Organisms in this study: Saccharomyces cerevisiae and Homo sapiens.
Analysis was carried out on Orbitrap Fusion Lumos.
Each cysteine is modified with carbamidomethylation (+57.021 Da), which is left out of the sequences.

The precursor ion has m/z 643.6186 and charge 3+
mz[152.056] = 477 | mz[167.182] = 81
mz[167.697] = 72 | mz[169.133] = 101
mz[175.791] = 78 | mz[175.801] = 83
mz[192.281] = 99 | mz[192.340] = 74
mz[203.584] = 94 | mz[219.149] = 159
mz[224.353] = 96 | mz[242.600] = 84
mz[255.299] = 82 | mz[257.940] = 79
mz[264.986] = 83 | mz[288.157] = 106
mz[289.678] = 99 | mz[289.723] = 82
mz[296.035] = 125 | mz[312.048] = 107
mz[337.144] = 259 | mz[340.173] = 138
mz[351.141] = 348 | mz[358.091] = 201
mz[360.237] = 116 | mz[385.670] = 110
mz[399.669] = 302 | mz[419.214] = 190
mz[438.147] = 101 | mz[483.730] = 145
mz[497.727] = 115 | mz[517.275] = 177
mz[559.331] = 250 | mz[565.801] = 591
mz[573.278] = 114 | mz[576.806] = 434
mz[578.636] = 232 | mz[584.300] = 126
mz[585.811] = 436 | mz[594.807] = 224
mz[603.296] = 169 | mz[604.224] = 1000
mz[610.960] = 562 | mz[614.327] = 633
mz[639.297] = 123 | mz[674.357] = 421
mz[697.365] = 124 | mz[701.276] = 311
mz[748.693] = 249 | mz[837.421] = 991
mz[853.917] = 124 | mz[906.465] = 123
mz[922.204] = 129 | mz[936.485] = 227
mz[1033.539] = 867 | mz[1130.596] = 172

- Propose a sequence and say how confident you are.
  NRS[Phospho]PS[Phospho]PPPVYDAQGKR
Confidence: very high

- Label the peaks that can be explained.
  360.237 (y3) | 559.331 (y5) | 674.357 (y6) | 837.421 (y7) | 419.214 (y7++) | 936.485 (y8) | 1033.539 (y9) | 517.275 (y9++) | 1130.596 (y10) | 565.801 (y10++) | 614.327 (y11++) | 438.147 (b3) | 697.365 (y13-H3PO4++) | 340.173 (b3-H3PO4) | 604.224 (b5-H3PO4) | 701.276 (b6-H3PO4) | 351.141 (b6-H3PO4++) | 399.669 (b7-H3PO4++) | 497.727 (b9-H3PO4++) | 610.960 (precursor-H3PO4+++)

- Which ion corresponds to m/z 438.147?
  The peak at m/z 438.147 comes from b3, that is, the first 3 residues (NRS), charge 1+.

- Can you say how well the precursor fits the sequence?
  Taking 643.6187 as the calculated m/z, the error equals -0.2 ppm.